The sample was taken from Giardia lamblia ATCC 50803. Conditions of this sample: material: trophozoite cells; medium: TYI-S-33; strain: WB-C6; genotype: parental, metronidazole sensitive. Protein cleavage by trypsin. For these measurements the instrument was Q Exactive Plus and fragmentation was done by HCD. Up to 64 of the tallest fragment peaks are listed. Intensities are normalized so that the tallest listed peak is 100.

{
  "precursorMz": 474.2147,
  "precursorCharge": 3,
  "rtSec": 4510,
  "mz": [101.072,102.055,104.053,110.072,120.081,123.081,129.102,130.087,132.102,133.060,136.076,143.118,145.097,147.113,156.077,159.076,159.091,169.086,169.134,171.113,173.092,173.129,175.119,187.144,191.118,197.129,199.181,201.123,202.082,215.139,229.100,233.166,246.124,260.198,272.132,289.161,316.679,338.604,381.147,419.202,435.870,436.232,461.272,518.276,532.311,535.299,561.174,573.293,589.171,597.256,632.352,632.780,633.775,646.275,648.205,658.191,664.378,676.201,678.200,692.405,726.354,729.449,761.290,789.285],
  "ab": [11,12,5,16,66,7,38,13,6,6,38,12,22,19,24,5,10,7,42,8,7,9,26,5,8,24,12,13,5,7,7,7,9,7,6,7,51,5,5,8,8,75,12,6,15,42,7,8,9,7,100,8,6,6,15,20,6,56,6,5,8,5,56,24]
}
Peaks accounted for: 175.119: y1, 289.161: y2, 436.232: y3, 535.299: y4, 632.352: y5, 316.679: y5^2, 589.171: b4, 676.201: b5, 789.285: b6, 272.132: y2-17, 419.202: y3-17, 518.276: y4-17, 658.191: b5-18, 561.174: a4, 648.205: a5, 761.290: a6, 169.134: internal-PV-28, 173.129: internal-SI-28, 197.129: internal-PV, 201.123: internal-SI, 101.072: imm Q, 120.081: imm F, 136.076: imm Y
Ranking:
* DC[Carbamidomethyl]QYSIPVFNR, carrying a sodium ion in place of a proton (+21.982 Da) at an undetermined site, 0.90
Observed mass: 1419.622 Da